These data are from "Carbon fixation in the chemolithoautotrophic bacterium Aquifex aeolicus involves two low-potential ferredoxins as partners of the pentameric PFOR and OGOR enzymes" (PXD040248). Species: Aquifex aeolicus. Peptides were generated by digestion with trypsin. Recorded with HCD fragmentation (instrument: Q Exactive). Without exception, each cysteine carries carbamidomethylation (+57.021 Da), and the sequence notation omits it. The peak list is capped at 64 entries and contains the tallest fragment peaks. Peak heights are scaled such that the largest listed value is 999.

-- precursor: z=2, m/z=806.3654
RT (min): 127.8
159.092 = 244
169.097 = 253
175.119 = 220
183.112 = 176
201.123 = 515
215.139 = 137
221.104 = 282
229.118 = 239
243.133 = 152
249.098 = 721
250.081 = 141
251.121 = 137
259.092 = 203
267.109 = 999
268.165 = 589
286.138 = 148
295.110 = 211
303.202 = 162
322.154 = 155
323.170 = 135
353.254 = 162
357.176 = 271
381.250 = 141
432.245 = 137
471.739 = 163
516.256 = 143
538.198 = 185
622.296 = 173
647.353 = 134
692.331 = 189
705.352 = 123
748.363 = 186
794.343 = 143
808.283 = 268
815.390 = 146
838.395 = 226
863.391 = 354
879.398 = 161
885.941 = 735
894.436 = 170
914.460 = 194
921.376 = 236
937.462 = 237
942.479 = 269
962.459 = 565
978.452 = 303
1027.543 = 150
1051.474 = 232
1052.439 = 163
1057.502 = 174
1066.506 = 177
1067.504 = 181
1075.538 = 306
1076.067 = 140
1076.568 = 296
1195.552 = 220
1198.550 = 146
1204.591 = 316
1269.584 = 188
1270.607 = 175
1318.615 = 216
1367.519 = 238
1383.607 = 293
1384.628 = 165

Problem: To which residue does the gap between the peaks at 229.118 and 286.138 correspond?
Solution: Observed difference: 57.020. Matching residue: glycine (G). Residue mass: 57.021.

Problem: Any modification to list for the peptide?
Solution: None.

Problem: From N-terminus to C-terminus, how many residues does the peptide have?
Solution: Length: 13 residues.

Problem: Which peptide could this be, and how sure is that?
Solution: EVGMEEVEELYER
Confidence: confident, 98%

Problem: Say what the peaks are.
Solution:
  175.12 y1
  838.40 y6
  937.46 y7
  1066.51 y8
  1195.55 y9
  1383.61 y11
  229.12 b2
  286.14 b3
  692.33 y5-17
  201.12 a2
  1067.50 y8+i

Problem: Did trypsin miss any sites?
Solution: Missed cleavages: none.

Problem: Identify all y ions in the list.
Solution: y1, y6, y7, y8, y9 and y11.

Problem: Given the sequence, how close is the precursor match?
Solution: Referenced to the computed m/z of 806.3640, the error is +1.8 ppm.